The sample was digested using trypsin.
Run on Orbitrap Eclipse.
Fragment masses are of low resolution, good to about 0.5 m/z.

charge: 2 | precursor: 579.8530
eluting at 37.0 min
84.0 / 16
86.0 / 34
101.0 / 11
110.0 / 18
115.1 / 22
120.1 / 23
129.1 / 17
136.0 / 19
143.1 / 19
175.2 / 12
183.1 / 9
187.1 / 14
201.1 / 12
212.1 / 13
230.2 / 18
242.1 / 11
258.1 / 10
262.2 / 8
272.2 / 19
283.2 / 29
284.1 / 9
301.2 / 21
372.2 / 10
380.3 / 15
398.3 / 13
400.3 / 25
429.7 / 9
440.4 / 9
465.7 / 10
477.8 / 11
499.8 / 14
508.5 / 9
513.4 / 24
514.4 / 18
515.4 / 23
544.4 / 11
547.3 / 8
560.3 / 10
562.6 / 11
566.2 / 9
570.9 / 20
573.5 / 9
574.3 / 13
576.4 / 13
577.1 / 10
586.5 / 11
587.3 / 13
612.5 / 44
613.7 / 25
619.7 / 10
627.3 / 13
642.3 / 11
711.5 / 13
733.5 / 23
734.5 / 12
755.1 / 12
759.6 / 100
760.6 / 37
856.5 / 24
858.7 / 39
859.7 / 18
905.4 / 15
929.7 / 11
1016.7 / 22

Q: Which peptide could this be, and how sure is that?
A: {"AASAVFVLKPR": "99%"}

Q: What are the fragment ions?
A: {"86.0": "Imm-L/I", "115.1": "a2", "120.1": "Imm-F", "143.1": "b2", "175.2": "y1", "212.1": "b3-H2O", "230.2": "b3", "272.2": "y2", "283.2": "b4-H2O", "301.2": "b4", "380.3": "y6(2+)", "400.3": "y3 or b5", "513.4": "y4", "544.4": "y10(2+)", "547.3": "b6", "570.9": "precursor-H2O(2+)", "612.5": "y5", "759.6": "y6", "760.6": "y6 M+1", "858.7": "y7", "859.7": "y7 M+1", "929.7": "y8", "1016.7": "y9"}

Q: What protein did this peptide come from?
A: Uncharacterized protein (TGME49_309600, A0A125YR84), residues 644 to 654.